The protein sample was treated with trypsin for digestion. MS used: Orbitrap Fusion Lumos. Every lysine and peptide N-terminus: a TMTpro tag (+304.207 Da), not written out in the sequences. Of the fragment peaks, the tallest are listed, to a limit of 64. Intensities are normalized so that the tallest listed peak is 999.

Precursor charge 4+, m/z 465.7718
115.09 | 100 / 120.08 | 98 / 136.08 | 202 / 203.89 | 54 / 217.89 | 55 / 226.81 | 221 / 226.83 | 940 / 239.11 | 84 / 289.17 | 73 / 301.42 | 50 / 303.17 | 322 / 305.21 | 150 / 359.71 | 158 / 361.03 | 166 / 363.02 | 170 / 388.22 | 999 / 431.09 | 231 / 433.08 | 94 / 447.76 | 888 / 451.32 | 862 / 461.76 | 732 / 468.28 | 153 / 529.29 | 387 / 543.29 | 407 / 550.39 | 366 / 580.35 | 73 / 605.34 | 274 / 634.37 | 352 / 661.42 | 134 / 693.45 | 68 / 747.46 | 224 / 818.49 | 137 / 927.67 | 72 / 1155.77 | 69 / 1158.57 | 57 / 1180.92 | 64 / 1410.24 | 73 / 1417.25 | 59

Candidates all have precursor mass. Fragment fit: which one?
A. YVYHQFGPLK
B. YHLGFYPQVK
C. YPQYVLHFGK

Choice B, YHLGFYPQVK.

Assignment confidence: secure
Identified fragments:
F immonium 120.08
Y immonium 136.08
b2++ 303.17
tag ion 305.21
b3++ 359.71
b4++ 388.22
y1 451.32
b5++ 461.76
b1 468.28
b6++ 543.29
y2 550.39
b2 605.34
y3-NH3 661.42